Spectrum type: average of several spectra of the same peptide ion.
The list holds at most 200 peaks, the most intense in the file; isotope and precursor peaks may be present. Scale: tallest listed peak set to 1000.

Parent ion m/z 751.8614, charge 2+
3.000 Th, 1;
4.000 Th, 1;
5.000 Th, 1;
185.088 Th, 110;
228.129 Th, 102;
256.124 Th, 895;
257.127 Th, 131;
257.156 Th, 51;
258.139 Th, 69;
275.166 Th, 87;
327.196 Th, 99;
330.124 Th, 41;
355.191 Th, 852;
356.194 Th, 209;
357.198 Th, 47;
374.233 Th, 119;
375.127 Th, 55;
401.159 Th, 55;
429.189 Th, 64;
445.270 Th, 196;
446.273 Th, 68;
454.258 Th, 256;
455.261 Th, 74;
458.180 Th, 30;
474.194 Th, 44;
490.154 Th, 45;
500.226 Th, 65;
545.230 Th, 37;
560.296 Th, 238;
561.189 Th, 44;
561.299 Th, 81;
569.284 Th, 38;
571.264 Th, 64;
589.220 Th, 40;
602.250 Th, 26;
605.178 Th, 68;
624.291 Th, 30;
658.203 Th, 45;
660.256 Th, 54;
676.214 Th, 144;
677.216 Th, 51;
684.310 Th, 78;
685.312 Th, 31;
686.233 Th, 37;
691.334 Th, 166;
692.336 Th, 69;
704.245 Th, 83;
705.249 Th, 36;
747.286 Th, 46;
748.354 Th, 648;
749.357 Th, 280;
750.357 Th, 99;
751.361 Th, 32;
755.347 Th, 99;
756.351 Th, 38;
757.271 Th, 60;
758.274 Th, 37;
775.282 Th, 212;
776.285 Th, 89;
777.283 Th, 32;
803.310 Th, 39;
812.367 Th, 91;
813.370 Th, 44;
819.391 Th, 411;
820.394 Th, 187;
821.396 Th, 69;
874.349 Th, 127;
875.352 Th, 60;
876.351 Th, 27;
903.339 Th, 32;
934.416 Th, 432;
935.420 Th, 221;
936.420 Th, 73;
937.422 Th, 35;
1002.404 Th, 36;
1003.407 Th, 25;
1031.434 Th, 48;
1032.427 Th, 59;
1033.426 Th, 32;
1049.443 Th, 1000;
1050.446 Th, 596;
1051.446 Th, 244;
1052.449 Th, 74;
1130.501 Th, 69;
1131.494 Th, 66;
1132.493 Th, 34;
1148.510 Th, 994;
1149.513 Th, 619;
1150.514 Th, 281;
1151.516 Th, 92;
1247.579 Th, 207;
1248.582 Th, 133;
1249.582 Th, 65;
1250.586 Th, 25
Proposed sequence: (ac)-AAAVVDDAGMDAVQK (high, 99%)
Mods: acetylation on the N-terminus
Monoisotopic mass: 1501.7083 Da
Intensity explained: 87%
Bond coverage: 12 of 14
Fragment assignments: 1049.443: y10; 1148.510: y11; 256.124: b3; 355.191: b4; 748.354: y7; 1149.513: y11 isotope; 1050.446: y10 isotope; 934.416: y9; 819.391: y8; 1150.514: y11 2nd isotope; 749.357: y7 isotope; 454.258: b5; 1051.446: y10 2nd isotope; 560.296: y5; 935.420: y9 isotope; 356.194: b4 isotope; 1247.579: y12; 445.270: y4; 820.394: y8 isotope; 691.334: y6; 1248.582: y12 isotope; 257.127: b3 isotope; 374.233: y3; 185.088: b2; 228.129: a3; 750.357: y7 2nd isotope; 755.347: b8; 327.196: a4; 1151.516: y11 3rd isotope; 812.367: b9; 275.166: y2; 561.299: y5 isotope; 684.310: b7; 455.261: b5 isotope; 1052.449: y10 3rd isotope; 936.420: y9 2nd isotope; 692.336: y6 isotope; 1130.501: y11-H2O; 258.139: y2-NH3; 821.396: y8 2nd isotope; 446.273: y4 isotope; 1131.494: y11-H2O isotope; 1249.582: y12 2nd isotope; 429.189: int(VVDD); 1032.427: y10-H2O isotope; 375.127: int(DAGM); 401.159: int(VDDA); 257.156: y2-H2O; 1031.434: y10-H2O; 357.198: b4 2nd isotope; 813.370: b9 isotope; 330.124: int(VDD); 756.351: b8 isotope; 569.284: b6; 937.422: y9 3rd isotope; 1132.493: y11-H2O 2nd isotope; 1033.426: y10-H2O 2nd isotope; 751.361: y7 3rd isotope; 685.312: b7 isotope; 624.291: y12²⁺; 1250.586: y12 3rd isotope

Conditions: The specimen is from Zea mays. Dissociation method: CID.